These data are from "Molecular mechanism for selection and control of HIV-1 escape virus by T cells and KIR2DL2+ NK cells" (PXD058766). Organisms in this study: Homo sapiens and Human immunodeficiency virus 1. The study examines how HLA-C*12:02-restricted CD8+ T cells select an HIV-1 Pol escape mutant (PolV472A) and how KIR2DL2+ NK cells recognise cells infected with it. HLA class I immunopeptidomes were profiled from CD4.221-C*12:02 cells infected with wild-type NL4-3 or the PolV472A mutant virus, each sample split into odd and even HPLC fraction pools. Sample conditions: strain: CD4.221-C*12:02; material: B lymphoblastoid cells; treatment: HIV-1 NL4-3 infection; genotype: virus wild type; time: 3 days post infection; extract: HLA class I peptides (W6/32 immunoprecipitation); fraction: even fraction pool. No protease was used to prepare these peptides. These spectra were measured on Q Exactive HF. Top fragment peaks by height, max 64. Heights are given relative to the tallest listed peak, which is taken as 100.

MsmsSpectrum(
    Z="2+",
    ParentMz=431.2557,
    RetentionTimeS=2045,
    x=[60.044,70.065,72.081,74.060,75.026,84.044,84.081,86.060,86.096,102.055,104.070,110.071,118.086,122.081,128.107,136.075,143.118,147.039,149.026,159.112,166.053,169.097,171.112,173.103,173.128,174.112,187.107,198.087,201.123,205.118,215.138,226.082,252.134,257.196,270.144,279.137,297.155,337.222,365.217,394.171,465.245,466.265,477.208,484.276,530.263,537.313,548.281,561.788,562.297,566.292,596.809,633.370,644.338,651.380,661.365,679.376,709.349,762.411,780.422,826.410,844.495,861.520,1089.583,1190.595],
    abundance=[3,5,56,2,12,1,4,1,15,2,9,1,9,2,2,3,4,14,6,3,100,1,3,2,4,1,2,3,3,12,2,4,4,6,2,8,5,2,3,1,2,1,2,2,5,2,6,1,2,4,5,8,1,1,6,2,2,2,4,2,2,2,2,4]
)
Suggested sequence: VAKVSTASV
Confidence in the match: 0.85
Molecular formula: C37H68N10O13
Precursor mass error: +0.1 ppm
Explained intensity: 24%
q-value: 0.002
Protein match: Ribosome biogenesis regulatory protein homolog (RRS1, Q15050)
Protein positions: 224-232
Taxon: Homo sapiens
Observed mass: 860.497 Da
Residues whose order the peaks leave open: V1-A2, K3-A7
What each peak is:
118.09 y1
205.12 y2
171.11 b2
187.11 y2-H2O
143.12 a2
60.04 immonium S
72.08 immonium V
74.06 immonium T
84.08 immonium K-NH3